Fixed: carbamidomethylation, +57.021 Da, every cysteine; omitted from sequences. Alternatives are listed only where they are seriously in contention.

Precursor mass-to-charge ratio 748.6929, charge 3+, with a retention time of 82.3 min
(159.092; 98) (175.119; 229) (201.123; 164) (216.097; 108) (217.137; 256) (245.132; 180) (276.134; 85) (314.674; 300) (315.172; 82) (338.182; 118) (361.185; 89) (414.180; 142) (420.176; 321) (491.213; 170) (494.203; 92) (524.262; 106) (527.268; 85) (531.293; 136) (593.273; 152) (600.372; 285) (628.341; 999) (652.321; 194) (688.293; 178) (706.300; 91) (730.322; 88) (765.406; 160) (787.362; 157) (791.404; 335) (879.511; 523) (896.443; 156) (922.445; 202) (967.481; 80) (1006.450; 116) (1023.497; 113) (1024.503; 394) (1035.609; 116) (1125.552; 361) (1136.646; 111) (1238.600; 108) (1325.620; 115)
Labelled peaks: 175.119 y1+ +R; 338.182 y2+ +Y; 524.262 y3+ +W; 652.321 y4+ +Q; 765.406 y5+ +L; 896.443 y6+ +M; 967.481 y7+ +A; 1024.503 y8+ +G; 1125.552 y9+ +T; 494.203 b4+; 593.273 b5+ +V; 1006.450 b10+; 730.322 b7-NH3+; 414.180 internal-PGGMA; 527.268 internal-PGGMAI; 159.092 immonium W
Match: MSFQVPGGMAITGAMLQWYR [0.90]
Bonds covered: 12 of 19
From protein: Sidoreflexin (PSYICH_LOCUS7714, A0A9P0CYQ5)
Residues: 89-108
Precursor neutral mass: 2243.057 Da
Order taken from the database: M1-Q4, P6-A10

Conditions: Sample from Psylliodes chrysocephalus. Cleaved with trypsin. The instrument in this experiment was Q Exactive; ions were fragmented by HCD.